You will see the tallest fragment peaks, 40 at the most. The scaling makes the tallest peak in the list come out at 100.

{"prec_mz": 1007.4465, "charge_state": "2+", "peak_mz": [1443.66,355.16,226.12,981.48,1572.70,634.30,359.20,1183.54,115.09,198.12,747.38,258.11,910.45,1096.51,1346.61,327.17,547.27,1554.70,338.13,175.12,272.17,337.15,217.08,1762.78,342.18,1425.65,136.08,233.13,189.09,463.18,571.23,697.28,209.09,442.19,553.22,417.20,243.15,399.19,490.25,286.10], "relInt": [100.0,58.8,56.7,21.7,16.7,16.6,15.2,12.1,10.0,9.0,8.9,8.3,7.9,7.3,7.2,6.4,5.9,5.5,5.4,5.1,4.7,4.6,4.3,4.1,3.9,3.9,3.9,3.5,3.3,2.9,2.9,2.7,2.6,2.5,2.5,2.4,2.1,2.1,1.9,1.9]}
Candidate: SEPQEPYSDAYISGMPSR (prob. 0.99)
Elemental formula: C86H128N22O32S; Calculated mass: 2012.8786 Da; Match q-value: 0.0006; Neutral mass: 2012.878 Da
Marked peaks: imm Y = 136.08, y1 = 175.12, a2 = 189.09, PQ-CO internal = 198.12, b2 = 217.08, PQ internal = 226.12, QE internal = 258.11, EPQ-H2O internal = 337.15, y3-NH3 = 342.18, EPQ internal = 355.16, y3 = 359.20, b4 = 442.19, PYSD internal = 463.18, y4 = 490.25, y5 = 547.27, b5 = 571.23, y6 = 634.30, PYSDAY internal = 697.28, y7 = 747.38, y8 = 910.45, y9 = 981.48, y10 = 1096.51, y11 = 1183.54, y12 = 1346.61, y13-H2O = 1425.65, y13 = 1443.66, y14-H2O = 1554.70, y14 = 1572.70

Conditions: The study covers Spodoptera frugiperda and Trichoplusia ni. Sample details: strain: Sf21; material: cells; extract: tryptic peptides, high pH reversed-phase prefractionated; method: MaxQuant Andromeda peak list, HCD FTMS. Proteolytic enzyme: trypsin. The software merged each recognised isotope cluster into one peak at charge 1.